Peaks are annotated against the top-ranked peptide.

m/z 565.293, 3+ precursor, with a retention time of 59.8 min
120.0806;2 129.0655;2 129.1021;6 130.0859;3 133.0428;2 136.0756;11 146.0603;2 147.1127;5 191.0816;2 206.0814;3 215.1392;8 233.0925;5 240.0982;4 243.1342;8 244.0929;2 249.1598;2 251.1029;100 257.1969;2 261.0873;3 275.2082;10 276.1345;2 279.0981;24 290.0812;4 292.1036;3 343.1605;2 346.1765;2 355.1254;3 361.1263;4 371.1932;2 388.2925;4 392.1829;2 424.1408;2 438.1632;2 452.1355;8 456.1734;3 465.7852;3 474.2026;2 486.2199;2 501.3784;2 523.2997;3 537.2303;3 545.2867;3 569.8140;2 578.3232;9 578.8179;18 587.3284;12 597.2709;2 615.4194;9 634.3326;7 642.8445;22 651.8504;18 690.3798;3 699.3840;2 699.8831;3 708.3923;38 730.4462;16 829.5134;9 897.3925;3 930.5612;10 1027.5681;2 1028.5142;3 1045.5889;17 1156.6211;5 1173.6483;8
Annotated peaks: {"147.1127": "y1 +K", "275.2082": "y2 +K", "388.2925": "y3 +I", "501.3784": "y4 +L", "615.4194": "y5 +N", "730.4462": "y6 +D", "829.5134": "y7 +V", "930.5612": "y8 +T", "465.7852": "y8++", "1045.5889": "y9 +D", "523.2997": "y9++", "1173.6483": "y10 +Q", "587.3284": "y10++", "651.8504": "y11++ +E", "708.3923": "y12++ +L", "279.0981": "b2 +DY", "392.1829": "b3 +L", "129.1021": "y1-H2O", "130.0859": "y1-NH3", "257.1969": "y2-H2O", "1156.6211": "y10-NH3", "578.3232": "y10-H2O++", "578.8179": "y10-NH3++", "642.8445": "y11-H2O++", "699.3840": "y12-H2O++", "699.8831": "y12-NH3++", "261.0873": "b2-H2O", "251.1029": "a2", "215.1392": "internal-LE-CO", "243.1342": "internal-LE", "244.0929": "internal-QD", "343.1605": "internal-DNL", "371.1932": "internal-LEQ", "486.2199": "internal-LEQD", "136.0756": "immonium Y"}
Sequence: DYLEQDTVDNLIKK [firm]
Theoretical neutral mass: 1692.8570 Da
Explained intensity: 82%
Bonds covered: 12 of 13
Stretches of unproven order: D1-Y2

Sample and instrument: This sample is of Lepeophtheirus salmonis origin. Sample details: material: cement (egg string material); time: adult female; extract: SDS-PAGE gel band at 100 kDa. The peptides result from digestion with trypsin. Data were collected with HCD fragmentation on Orbitrap Eclipse.